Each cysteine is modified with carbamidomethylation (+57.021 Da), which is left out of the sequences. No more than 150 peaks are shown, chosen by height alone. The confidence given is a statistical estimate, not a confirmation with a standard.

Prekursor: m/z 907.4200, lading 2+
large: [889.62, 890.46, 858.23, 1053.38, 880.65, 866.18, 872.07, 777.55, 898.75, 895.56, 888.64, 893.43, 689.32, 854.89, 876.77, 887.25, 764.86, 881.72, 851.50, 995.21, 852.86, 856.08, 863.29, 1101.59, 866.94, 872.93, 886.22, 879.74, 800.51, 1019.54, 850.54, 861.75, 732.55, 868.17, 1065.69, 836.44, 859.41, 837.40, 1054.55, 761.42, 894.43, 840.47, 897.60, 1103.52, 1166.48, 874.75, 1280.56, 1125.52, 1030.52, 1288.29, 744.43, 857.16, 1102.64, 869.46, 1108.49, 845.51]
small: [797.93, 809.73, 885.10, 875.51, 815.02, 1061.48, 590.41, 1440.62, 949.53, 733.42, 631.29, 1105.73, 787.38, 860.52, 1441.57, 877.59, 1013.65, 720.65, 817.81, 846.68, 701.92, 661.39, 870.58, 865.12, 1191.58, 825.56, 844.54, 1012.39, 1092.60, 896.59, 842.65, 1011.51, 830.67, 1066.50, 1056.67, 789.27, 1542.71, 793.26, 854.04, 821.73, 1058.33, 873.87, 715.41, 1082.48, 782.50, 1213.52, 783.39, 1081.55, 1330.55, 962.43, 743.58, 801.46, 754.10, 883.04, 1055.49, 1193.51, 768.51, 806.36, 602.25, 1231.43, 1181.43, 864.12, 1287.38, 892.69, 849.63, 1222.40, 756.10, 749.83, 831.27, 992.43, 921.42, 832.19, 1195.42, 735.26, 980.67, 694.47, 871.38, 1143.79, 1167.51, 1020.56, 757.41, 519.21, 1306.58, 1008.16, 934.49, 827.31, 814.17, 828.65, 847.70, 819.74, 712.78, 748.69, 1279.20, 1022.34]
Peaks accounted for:
y5 602.25
y6 689.32
y7 836.44
y8 893.43
y9 1053.38
y10 1166.48
y11 1280.56
y12 1440.62
y13^2 777.55
b6 761.42
b7 921.42
b9 1125.52
b13 1542.71
b5-NH3 631.29
b6-NH3 744.43
parent-H2O^2 898.75
y8 isotope 894.43
y9 isotope 1054.55
y10 isotope 1167.51
Leading candidate: IFICNLCGFSNDTPR (prob. 0.99)
Chemical formula: C78H120N22O24S2; Precursor error: -1.8 ppm; Intensity explained: 17%; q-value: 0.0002; Residues whose order the peaks leave open: I1-F2, N11-T13, P14-R15

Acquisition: Protease: trypsin. Fragmentation: CID. Low-resolution MS/MS; allow 0.5 m/z on fragment masses.